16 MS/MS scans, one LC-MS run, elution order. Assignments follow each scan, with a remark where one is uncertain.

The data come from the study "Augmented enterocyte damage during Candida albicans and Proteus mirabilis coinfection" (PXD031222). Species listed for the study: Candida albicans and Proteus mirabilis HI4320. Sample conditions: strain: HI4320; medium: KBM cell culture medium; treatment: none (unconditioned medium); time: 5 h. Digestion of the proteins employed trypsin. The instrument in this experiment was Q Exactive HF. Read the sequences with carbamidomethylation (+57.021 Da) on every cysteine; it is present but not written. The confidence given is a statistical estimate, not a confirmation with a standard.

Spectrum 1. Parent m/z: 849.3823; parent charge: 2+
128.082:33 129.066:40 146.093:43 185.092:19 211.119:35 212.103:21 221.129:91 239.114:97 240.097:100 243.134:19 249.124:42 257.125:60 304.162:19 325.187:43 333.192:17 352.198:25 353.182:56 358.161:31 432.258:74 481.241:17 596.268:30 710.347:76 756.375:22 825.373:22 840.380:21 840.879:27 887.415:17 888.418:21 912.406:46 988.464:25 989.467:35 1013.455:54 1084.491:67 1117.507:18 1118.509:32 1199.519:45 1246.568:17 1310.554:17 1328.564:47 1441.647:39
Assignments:
y3 432.258
y5 710.347
y6 825.373
y7 912.406
y8 1013.455
y9 1084.491
y10 1199.519
y11 1328.564
y12 1441.647
b2 257.125
y11-18 1310.554
b2-18 239.114
b2-17 240.097
b3-18 352.198
b3-17 353.182
b4-18 481.241
b5-18 596.268
prec-18^2+ 840.380
prec-17^2+ 840.879
internal-IE 243.134
internal-IED 358.161
Proposed sequence: QQIEDATSDYDREK
Conf.: very high
Likely also present: TFTTQETMTNAHSAR/2 at m/z 848.39, with b2 249.124, y7 756.375, y8 887.415, y9 988.464, y10 1117.507

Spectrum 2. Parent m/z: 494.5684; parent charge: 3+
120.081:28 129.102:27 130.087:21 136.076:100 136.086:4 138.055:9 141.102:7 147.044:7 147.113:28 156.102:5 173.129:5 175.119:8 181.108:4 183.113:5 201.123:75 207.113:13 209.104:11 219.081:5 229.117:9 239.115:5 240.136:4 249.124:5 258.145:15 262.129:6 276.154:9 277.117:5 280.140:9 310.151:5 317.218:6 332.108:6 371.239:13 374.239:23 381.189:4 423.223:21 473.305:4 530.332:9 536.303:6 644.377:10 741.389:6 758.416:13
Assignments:
y1 147.113
y2 276.154
y3 423.223
y4 536.303
y1-18 129.102
y1-17 130.087
y2-18 258.145
a2 207.113
internal-AH-28 181.108
internal-AH 209.104
internal-HT 239.115
internal-FE-28 249.124
internal-FE 277.117
internal-AAH 280.140
internal-AHT 310.151
internal-SDE 332.108
internal-AAHT 381.189
immonium F 120.081
immonium Y 136.076
Proposed sequence: YAAHTASDEIFEK
Conf.: high
Likely also present: DLNNGVGGLK/2 at m/z 493.77, with b2 229.117, y3 317.218, y4 374.239, y5 473.305, y6 530.332, y7 644.377, y8 758.416

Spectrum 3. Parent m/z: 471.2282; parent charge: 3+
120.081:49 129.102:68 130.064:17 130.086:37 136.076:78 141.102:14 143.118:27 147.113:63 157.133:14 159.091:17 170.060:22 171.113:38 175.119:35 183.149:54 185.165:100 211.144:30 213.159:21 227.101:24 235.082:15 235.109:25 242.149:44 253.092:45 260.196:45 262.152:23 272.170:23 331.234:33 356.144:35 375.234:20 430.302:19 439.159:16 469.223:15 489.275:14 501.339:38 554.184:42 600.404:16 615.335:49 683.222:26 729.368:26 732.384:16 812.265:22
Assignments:
y1 147.113
y2 260.196
y3 331.234
y4 430.302
y5 501.339
y6 600.404
b2 253.092
b4 439.159
b5 554.184
b6 683.222
b7 812.265
y1-18 129.102
y1-17 130.086
b2-18 235.082
internal-AVA 242.149
Proposed sequence: HDGEDEEVAVALK
Conf.: very high

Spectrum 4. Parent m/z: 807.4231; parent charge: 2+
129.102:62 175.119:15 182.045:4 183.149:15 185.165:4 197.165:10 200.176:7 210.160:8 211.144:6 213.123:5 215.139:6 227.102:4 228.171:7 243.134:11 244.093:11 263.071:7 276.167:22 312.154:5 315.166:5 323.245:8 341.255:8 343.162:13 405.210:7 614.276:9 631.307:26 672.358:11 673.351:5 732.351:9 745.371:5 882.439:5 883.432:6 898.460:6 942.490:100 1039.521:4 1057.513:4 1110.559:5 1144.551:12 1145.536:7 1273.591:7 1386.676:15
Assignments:
y1 175.119
y2 276.167
y3 405.210
y5 631.307
y6 732.351
y8 942.490
y9 1057.513
y10 1144.551
y11 1273.591
y12 1386.676
b2 228.171
b3 341.255
b6 672.358
y5-17 614.276
b2-18 210.160
b2-17 211.144
b3-18 323.245
a2 200.176
internal-LT 215.139
internal-PE 227.102
internal-LE 243.134
Proposed sequence: KVLESDPLTPEETR
Conf.: very high

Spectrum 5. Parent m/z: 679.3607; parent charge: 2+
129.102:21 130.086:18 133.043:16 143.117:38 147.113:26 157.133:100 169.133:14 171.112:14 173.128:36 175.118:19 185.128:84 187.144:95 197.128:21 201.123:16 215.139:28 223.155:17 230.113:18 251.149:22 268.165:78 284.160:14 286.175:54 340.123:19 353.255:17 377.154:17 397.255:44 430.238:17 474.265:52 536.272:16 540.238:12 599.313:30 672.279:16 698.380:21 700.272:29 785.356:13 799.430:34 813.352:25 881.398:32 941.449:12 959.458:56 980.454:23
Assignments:
y1 147.113
y3 397.255
y5 599.313
y6 698.380
y7 799.430
y8 959.458
b2 185.128
b3 286.175
y1-18 129.102
y1-17 130.086
y8-18 941.449
b3-18 268.165
a2 157.133
internal-TV-28 173.128
internal-LT-28 187.144
internal-LT-18 197.128
internal-TV 201.123
internal-LT 215.139
internal-HI-28 223.155
internal-HI 251.149
internal-SDH 340.123
immonium C(cam) 133.043
Proposed sequence: ALTICTVSDHIK
Conf.: very high

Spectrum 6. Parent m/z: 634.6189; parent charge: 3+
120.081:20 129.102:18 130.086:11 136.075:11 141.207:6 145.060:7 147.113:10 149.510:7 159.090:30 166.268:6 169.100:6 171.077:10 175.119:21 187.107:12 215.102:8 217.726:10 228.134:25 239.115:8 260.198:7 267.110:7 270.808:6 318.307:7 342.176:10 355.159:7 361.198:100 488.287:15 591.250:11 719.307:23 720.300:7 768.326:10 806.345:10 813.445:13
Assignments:
y1 175.119
y2 361.198
y4 591.250
y6 719.307
y7 806.345
b2 215.102
b6 768.326
a2 187.107
internal-SG 145.060
internal-VAG 228.134
internal-HT 239.115
internal-EH 267.110
immonium W 159.090
Proposed sequence: VDWEHTVAGTSGADDWR
Conf.: high

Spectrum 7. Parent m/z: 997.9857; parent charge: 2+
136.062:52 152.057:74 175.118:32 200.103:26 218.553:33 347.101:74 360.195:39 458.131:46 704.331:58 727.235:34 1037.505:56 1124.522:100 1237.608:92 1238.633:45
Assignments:
y1 175.118
y3 360.195
y7 704.331
y10 1037.505
y11 1124.522
y12 1237.608
internal-AQ 200.103
internal-CDA 347.101
Proposed sequence: LAQCDAVLSGYLGSAEQGR
Conf.: high

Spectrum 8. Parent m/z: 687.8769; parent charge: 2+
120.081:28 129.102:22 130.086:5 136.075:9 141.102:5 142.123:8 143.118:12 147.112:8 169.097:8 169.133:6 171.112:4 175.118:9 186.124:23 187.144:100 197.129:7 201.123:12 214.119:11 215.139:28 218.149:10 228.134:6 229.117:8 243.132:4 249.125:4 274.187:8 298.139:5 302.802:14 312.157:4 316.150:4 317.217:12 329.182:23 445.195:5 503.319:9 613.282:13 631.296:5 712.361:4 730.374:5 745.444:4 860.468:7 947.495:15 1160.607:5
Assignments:
y1 147.112
y2 218.149
y3 317.217
y5 503.319
y7 745.444
y8 860.468
y9 947.495
y11 1160.607
b2 215.139
b3 329.182
y1-18 129.102
y1-17 130.086
y2-17 201.123
b2-18 197.129
b3-17 312.157
b6-17 613.282
a2 187.144
internal-VA-28 143.118
internal-VA 171.112
internal-NV-28 186.124
internal-NV 214.119
internal-IN 228.134
internal-DI 229.117
internal-IE 243.132
internal-SDI-18 298.139
internal-SDI 316.150
internal-SDIE 445.195
Proposed sequence: TINVSDIESVVAK
Conf.: very high

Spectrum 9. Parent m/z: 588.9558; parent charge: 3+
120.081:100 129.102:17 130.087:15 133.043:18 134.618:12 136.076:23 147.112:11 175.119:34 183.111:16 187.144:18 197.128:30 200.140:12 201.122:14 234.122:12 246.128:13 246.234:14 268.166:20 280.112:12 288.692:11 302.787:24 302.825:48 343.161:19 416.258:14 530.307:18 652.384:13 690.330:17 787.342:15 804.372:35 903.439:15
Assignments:
y1 175.119
y3 416.258
y4 530.307
y5 690.330
y6 804.372
y7 903.439
b3 343.161
y6-17 787.342
a2 201.122
immonium F 120.081
immonium C(cam) 133.043
Proposed sequence: LDNLCFVVNCNLQR
Conf.: very high

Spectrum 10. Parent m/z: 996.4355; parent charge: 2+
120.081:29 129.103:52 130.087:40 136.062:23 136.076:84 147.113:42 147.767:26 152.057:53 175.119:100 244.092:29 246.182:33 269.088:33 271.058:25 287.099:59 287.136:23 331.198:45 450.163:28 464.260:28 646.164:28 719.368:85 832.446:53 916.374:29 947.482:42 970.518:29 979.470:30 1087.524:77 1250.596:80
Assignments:
y1 175.119
y7 719.368
y9 947.482
b3 287.099
b4 450.163
y2-17 287.136
b3-18 269.088
immonium Y 136.076
Proposed sequence: DGNYDIYGM[+15.9949]DIGSSAIER
Conf.: high

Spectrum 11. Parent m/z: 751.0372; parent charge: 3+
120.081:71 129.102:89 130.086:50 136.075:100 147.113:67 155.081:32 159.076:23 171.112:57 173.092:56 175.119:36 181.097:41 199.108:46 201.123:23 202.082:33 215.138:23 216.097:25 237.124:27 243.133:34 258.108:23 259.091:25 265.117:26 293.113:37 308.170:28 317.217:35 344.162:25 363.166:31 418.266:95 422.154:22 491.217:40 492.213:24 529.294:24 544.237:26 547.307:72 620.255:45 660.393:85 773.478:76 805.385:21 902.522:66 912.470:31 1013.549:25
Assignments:
y1 147.113
y3 317.217
y4 418.266
y5 547.307
y6 660.393
y7 773.478
y8 902.522
y1-18 129.102
y1-17 130.086
y4-17^2+ 201.123
y5-18 529.294
y9-17 1013.549
b5-18 544.237
a2 173.092
internal-TG 159.076
internal-GI 171.112
internal-PT-18 181.097
internal-PT 199.108
internal-SN 202.082
internal-EL-28 215.138
internal-SQ 216.097
internal-TY-28 237.124
internal-EL 243.133
internal-QE 258.108
internal-EE 259.091
internal-TY 265.117
internal-YE 293.113
internal-YEE 422.154
internal-PTYE 491.217
internal-PTYEE 620.255
immonium Y 136.075
Proposed sequence: EAPTYEELSNSQELLETGIK
Conf.: high

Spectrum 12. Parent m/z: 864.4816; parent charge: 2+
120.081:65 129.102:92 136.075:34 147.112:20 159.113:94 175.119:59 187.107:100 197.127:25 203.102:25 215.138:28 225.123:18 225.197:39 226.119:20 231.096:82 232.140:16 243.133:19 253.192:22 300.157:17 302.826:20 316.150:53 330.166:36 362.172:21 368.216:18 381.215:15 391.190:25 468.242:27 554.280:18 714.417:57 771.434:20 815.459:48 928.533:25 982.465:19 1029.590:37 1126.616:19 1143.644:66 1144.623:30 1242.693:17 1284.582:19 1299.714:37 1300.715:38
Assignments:
y1 175.119
y3 391.190
y6 714.417
y7 815.459
y8 928.533
y9 1029.590
y10 1143.644
y11 1242.693
y12 1299.714
y14^2+ 771.434
b2 187.107
b3 316.150
y10-17 1126.616
b5-18 468.242
a2 159.113
internal-TI-18 197.127
internal-TI 215.138
internal-EL-18 225.123
internal-EL 243.133
internal-ISE 330.166
y12 iso1 1300.715
Proposed sequence: SVELGVNTITPLISER
Conf.: very high

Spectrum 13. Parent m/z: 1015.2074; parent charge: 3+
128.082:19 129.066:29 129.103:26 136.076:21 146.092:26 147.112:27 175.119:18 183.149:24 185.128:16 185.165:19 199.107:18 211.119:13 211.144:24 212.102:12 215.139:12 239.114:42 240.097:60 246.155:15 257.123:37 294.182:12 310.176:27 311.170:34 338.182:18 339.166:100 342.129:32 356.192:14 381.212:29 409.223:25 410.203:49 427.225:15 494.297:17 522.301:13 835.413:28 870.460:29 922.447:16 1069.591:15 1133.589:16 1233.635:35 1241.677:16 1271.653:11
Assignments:
y1 147.112
y2 310.176
y3 381.212
y4 494.297
y7 835.413
y8 922.447
y11 1233.635
b2 257.123
b3 356.192
b4 427.225
y1-18 129.103
b2-18 239.114
b2-17 240.097
b3-18 338.182
b3-17 339.166
b4-18 409.223
b4-17 410.203
b5-18 522.301
internal-LP-28 183.149
internal-AI 185.128
internal-PT 199.107
internal-LP 211.144
internal-TL 215.139
internal-PED 342.129
immonium Y 136.076
Proposed sequence: QQVAISTDTLVSGIHFLPTISPEDLAYK
Conf.: high

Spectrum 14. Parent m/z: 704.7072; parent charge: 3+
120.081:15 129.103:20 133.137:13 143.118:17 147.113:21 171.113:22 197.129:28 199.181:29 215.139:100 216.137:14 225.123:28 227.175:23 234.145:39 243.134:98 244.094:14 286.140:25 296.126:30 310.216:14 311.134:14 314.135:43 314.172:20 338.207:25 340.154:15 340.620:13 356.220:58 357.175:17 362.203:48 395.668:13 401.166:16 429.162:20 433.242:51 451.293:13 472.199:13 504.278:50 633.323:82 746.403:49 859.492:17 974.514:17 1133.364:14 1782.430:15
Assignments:
y1 147.113
y2 234.145
y4 362.203
y5 433.242
y6 504.278
y7 633.323
y8 746.403
y9 859.492
y10 974.514
b2 243.134
b3 356.220
y1-18 129.103
y2-18 216.137
b2-18 225.123
b3-18 338.207
b4-18 451.293
a2 215.139
internal-GI-28 143.118
internal-GI 171.113
internal-LL-28 199.181
internal-LL 227.175
internal-ADG 244.094
internal-DGI 286.140
internal-DPT-18 296.126
internal-DPT 314.135
internal-LEA 314.172
internal-IADG 357.175
internal-DGID 401.166
internal-DPTD 429.162
Proposed sequence: ELLIADGIDPTDLLEAAGASK
Conf.: very high

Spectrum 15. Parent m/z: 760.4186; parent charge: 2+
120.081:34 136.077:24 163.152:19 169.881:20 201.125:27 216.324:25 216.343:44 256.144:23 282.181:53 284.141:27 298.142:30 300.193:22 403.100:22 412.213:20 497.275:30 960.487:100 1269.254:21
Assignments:
y7 960.487
b3 300.193
y4-17 497.275
b3-18 282.181
internal-SL 201.125
internal-PW-28 256.144
internal-PW 284.141
immonium F 120.081
immonium Y 136.077
Proposed sequence: VSLLFPWYPLER
Conf.: low

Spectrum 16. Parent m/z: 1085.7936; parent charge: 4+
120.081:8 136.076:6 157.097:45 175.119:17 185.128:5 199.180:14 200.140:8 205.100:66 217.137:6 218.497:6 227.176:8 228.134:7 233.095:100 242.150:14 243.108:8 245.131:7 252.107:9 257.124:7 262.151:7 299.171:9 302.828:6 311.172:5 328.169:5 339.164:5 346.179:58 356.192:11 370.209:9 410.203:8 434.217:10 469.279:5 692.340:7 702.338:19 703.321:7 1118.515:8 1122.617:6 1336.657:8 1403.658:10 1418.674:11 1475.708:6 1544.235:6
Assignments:
y1 175.119
y3 434.217
y9 1118.515
y11 1403.658
y11^2+ 702.338
y22^2+ 1336.657
b2 233.095
b3 346.179
b3-18 328.169
a2 205.100
internal-IA 185.128
internal-LL-28 199.180
internal-NI-28 200.140
internal-ML-28 217.137
internal-LL 227.176
internal-NI 228.134
internal-LQ 242.150
internal-QN 243.108
internal-ML 245.131
internal-HN 252.107
internal-AAN 257.124
internal-NIA 299.171
internal-LQN 356.192
internal-NIAA 370.209
internal-LLQN 469.279
immonium Y 136.076
Proposed sequence: TMLLQNIAANIAHNYPDCVLMVLLIDERPEEVTEMQR
Conf.: low